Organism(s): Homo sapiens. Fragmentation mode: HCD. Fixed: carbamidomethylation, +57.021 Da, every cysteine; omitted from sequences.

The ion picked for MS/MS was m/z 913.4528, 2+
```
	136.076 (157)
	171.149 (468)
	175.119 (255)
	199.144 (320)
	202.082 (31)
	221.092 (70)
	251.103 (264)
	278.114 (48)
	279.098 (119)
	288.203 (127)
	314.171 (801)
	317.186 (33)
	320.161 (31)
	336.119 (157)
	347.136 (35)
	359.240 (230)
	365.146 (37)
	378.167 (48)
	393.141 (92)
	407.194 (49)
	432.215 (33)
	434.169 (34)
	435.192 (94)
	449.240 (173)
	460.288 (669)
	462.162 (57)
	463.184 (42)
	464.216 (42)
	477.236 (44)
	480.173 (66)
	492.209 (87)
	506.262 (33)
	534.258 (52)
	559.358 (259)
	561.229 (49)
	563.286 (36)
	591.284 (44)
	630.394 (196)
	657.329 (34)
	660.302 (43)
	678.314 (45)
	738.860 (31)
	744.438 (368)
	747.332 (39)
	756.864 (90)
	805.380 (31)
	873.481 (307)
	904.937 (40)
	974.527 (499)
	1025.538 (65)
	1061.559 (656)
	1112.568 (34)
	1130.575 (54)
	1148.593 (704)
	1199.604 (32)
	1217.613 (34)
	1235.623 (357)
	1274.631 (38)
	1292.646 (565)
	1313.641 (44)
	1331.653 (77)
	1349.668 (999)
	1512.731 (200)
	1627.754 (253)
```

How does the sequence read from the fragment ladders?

The precursor ion at m/z 913.4528 carries charge 2+, so its neutral mass is 1824.891 Da.

y ladder, read from the C-terminal end, beginning with water plus a proton (19.018):
y1 175.119: +156.101 = R
y2 288.203: +113.084 = L/I
y3 359.240: +71.037 = A
y4 460.288: +101.048 = T
y5 559.358: +99.070 = V
y6 630.394: +71.036 = A
y7 744.438: +114.044 = N
y8 873.481: +129.043 = E
y9 974.527: +101.046 = T
y10 1061.559: +87.032 = S
y11 1148.593: +87.034 = S
y12 1235.623: +87.030 = S
y13 1292.646: +57.023 = G
y14 1349.668: +57.022 = G
y15 1512.731: +163.063 = Y
y16 1627.754: +115.023 = D
From: last y ion; to: whole peptide (MH+); difference: 198.14 = a gap consistent with V + V

In the b series, reading runs from the N-terminus and begins at a proton (1.007):
b2 199.144: +198.137 = a gap consistent with V + V
b3 314.171: +115.027 = D
b4 477.236: +163.065 = Y
b5 534.258: +57.022 = G
b6 591.284: +57.026 = G
b7 678.314: +87.030 = S

Combined: [198.137 Da]DYGGSSSTENAVTALR. These steps give only the mass of each gap. Read L as L or I.

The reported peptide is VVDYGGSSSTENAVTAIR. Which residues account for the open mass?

The gap of 198.137 is VV, calculated 198.137.
Whole peptide: calculated 1824.885 Da, measured 1824.891.

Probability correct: 99%
Labelled peaks:
mz,ion
136.076,imm Y
171.149,a2
175.119,y1
199.144,b2
202.082,int. GGS
221.092,int. YG
251.103,int. DY-CO
278.114,int. YGG
279.098,int. DY
288.203,y2
314.171,b3
336.119,int. DYG
359.240,y3
365.146,int. YGGS
378.167,int. VDY
393.141,int. DYGG
449.240,a4
460.288,y4
477.236,b4
506.262,a5
534.258,b5
559.358,y5
563.286,a6
591.284,b6
630.394,y6
660.302,b7-H2O
678.314,b7
744.438,y7
747.332,b8-H2O
756.864,y15++
805.380,y16-H2O++
873.481,y8
904.937,prec-NH3++
974.527,y9
1061.559,y10
1130.575,y11-H2O
1148.593,y11
1217.613,y12-H2O
1235.623,y12
1274.631,y13-H2O
1292.646,y13
1331.653,y14-H2O
1349.668,y14
1512.731,y15
1627.754,y16